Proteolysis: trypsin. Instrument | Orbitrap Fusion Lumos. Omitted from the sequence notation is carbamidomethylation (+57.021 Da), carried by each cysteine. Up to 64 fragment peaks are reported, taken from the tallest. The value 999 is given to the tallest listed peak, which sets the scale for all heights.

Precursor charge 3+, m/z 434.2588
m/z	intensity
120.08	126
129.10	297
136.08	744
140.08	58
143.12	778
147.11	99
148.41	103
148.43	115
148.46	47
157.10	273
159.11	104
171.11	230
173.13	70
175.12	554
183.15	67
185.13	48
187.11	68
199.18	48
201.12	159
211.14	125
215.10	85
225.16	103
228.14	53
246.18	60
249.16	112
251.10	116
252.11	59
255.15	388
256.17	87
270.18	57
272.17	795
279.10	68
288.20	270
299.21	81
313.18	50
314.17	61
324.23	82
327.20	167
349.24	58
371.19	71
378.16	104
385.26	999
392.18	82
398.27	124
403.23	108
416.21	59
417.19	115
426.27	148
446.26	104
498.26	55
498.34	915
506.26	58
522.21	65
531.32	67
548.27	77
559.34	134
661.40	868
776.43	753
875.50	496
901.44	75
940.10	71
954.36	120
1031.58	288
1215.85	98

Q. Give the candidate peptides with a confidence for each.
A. {"GIVGVVDYILPR": 0.99}

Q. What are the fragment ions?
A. 175.12 -> y1, 272.17 -> y2, 385.26 -> y3, 498.34 -> y4, 661.40 -> y5, 776.43 -> y6, 875.50 -> y7, 1031.58 -> y9, 171.11 -> b2, 270.18 -> b3, 327.20 -> b4, 426.27 -> b5, 255.15 -> y2-NH3, 143.12 -> a2, 299.21 -> a4, 398.27 -> a5, 129.10 -> VG-CO internal, 157.10 -> VG internal, 183.15 -> LP-CO internal, 187.11 -> VD-CO internal, 211.14 -> LP internal, 215.10 -> VD internal, 251.10 -> DY-CO internal, 256.17 -> VGV internal, 279.10 -> DY internal, 314.17 -> VVD internal, 324.23 -> ILP internal, 136.08 -> imm. Y

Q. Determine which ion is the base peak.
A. That's y3 at m/z 385.26, in other words the last 3 residues (LPR), charge 1+.

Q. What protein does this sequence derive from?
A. Uncharacterized protein (g.18463, A0A1B6FHW4, Cuerna arida), residues 67 to 78.

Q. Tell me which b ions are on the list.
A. b2, b3, b4 and b5.